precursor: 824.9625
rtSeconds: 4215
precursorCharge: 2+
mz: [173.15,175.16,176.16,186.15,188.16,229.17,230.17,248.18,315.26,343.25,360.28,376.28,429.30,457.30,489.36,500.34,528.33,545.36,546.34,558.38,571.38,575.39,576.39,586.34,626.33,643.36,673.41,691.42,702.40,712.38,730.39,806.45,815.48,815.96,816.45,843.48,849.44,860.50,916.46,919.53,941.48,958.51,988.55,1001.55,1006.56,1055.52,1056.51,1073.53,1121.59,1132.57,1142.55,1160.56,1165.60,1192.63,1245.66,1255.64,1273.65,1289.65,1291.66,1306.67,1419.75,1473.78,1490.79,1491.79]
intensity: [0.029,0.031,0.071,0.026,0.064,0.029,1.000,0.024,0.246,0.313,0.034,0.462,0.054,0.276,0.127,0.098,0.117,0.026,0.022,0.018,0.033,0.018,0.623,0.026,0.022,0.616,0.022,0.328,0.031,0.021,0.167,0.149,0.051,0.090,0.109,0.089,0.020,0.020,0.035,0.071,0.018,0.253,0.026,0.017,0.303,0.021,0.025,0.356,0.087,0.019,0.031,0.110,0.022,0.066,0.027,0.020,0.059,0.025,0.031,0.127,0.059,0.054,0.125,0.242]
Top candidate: [+229.1629]-LNADSLDDSLK[+229.1629] [99%]
Molecular formula: C65[13C]8H123N15[15N]2O25
Matched intensity: 86%
Cleavages seen: 10 of 10
Stretches of unproven order: none
Interpreted peaks: 230.17 tag ion | 576.39 y3 | 643.36 b4 | 376.28 y1 | 1073.53 b8 | 691.42 y4 | 343.25 b1 | 1006.56 y7 | 457.30 b2 | 958.51 b7 | 315.26 a1 | 730.39 b5 | 806.45 y5 | 1306.67 y10 | 489.36 y2 | 528.33 b3 | 1160.56 b9 | 816.45 precursor-NH3^2 | 500.34 a3 | 815.96 precursor-H2O^2 | 843.48 b6 | 1121.59 y8 | 919.53 y6 | 1192.63 y9 | 1273.65 b10 | 429.30 a2 | 815.48 a6 | 702.40 a5 | 1142.55 b9-H2O | 1245.66 a10 | 988.55 y7-H2O | 1056.51 b8-NH3 | 1289.65 y10-NH3 | 673.41 y4-H2O | 626.33 b4-NH3 | 712.38 b5-H2O | 1055.52 b8-H2O | 1255.64 b10-H2O | 1132.57 a9 | 558.38 y3-H2O | 941.48 b7-NH3

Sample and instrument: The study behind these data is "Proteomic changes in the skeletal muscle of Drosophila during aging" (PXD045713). The sample material stems from Drosophila melanogaster. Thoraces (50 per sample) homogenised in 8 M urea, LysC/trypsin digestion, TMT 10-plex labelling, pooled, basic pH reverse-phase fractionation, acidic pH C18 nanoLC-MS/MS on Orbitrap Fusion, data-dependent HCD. Protease for the digest: trypsin. The mass spectrometer used was Orbitrap Fusion, with HCD as the fragmentation method.